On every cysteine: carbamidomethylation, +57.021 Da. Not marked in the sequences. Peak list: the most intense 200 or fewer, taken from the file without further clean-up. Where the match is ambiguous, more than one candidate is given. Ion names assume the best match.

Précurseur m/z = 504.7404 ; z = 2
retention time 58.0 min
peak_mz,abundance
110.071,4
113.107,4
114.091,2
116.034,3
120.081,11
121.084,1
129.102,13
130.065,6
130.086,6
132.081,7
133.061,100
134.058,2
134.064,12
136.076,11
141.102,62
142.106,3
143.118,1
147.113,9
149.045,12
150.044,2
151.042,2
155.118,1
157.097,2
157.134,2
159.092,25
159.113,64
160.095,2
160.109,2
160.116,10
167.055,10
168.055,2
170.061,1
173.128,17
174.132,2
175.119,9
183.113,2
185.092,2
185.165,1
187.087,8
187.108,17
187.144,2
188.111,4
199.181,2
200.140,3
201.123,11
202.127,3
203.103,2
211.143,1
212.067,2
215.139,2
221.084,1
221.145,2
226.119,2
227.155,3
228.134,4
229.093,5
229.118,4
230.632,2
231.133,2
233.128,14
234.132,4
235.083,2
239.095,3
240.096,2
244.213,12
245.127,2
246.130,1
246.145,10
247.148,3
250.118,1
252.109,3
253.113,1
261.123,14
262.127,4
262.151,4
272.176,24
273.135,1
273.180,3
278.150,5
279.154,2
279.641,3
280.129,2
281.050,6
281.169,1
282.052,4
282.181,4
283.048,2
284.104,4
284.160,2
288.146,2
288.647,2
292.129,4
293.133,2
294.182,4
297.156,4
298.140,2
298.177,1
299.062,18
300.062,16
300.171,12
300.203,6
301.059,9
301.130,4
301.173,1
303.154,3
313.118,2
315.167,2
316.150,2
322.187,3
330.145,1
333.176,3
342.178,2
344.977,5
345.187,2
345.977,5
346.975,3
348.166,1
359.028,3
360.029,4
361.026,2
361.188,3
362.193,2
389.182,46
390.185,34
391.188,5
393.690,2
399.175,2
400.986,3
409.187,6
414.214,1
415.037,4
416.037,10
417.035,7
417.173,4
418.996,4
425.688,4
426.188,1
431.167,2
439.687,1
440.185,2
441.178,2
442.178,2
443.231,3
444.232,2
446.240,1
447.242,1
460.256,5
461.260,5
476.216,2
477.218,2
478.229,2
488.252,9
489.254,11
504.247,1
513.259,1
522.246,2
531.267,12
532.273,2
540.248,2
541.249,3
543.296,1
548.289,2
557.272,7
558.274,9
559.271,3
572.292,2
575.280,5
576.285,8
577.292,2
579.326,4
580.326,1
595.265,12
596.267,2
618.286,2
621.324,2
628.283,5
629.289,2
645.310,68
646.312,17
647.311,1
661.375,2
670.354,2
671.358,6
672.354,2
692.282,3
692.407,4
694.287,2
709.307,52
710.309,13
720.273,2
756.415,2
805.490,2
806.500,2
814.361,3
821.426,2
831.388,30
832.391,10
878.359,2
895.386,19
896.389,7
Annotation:
175.119: y1 +R
262.151: y2 +S
409.187: y3 +M[Oxidation]
595.265: y4 +W
298.140: y4^2
709.307: y5 +N
895.386: y6 +W
300.171: b2 +IW
414.214: b3 +N
245.127: y2-NH3
345.187: y3-CH4SO
531.267: y4-CH4SO
645.310: y5-CH4SO
692.282: y5-NH3
831.388: y6-CH4SO
878.359: y6-NH3
439.687: y6-NH3^2
272.176: a2
159.092: imm(W)
160.095: imm(W)+i
273.180: a2+i
532.273: y4-CH4SO+i
596.267: y4+i
646.312: y5-CH4SO+i
647.311: y5-CH4SO+2i
710.309: y5+i
832.391: y6-CH4SO+i
896.389: y6+i
Best match: IWNWM[Oxidation]SR (99%)
Modifications: oxidation on M5
Elemental formula: C46H65N13O11S
Monoisotopic mass: 1007.4647 Da
Mass error: +1.5 ppm
Matched intensity: 26%

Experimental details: Organism of origin: Entamoeba histolytica HM-1:IMSS. Sample conditions: strain: HM-1:IMSS; material: trophozoites; genotype: HA-EhRacM overexpression; treatment: DSP crosslinking; medium: BIS medium; extract: anti-HA co-immunoprecipitation eluate. Cleaved with trypsin. These spectra were measured on Orbitrap Fusion Lumos.